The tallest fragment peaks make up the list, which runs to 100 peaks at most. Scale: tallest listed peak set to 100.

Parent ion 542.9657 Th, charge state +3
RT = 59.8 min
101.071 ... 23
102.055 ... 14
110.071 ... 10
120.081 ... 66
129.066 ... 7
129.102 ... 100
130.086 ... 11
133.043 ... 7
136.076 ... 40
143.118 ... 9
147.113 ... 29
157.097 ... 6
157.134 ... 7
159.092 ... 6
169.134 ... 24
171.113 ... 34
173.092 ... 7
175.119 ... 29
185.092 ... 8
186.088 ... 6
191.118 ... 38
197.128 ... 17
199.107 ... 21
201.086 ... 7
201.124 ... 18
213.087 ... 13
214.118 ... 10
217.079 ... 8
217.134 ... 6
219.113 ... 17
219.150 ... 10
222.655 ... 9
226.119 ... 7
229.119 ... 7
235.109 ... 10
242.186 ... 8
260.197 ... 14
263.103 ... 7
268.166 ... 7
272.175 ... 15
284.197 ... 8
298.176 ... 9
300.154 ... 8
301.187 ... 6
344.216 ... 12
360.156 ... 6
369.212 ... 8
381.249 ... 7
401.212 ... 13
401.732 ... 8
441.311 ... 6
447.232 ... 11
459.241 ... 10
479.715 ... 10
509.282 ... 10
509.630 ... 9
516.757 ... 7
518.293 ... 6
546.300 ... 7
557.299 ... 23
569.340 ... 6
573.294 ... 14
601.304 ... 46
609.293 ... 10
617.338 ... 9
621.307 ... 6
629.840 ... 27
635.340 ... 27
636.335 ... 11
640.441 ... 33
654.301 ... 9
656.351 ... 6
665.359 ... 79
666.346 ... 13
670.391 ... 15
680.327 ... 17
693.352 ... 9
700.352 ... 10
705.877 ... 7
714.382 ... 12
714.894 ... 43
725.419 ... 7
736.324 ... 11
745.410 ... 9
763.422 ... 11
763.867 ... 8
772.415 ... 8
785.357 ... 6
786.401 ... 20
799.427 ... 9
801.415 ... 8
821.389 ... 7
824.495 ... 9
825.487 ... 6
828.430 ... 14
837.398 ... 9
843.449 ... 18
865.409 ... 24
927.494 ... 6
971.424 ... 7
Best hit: TPVALIDDDKDLRR
Match confidence: 0.99
Molecular formula: C69H119N21O24 | Theoretical neutral mass: 1625.8737 Da | Precursor error: +1.0 ppm | Intensity explained: 24% | Cleavages seen: 11 of 13 | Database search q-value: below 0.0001 | Neutral mass: 1625.875 Da
Peaks accounted for:
a2: 171.11
y1: 175.12
b2: 199.11
y3^2: 222.66
internal PVA: 268.17
internal VAL: 284.20
b3: 298.18
y5^2: 344.22
b4: 369.21
internal PVAL: 381.25
y6^2: 401.73
y7^2: 459.24
y13^3: 509.28
y8^2: 516.76
y9^2: 573.29
y10^2: 629.84
y11-H2O^2: 656.35
y11^2: 665.36
y12^2: 714.89
y13^2: 763.42

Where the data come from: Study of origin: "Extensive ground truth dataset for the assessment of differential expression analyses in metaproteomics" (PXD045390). For digestion, trypsin was used. Which instrument and fragmentation? Orbitrap Exploris 480 and HCD.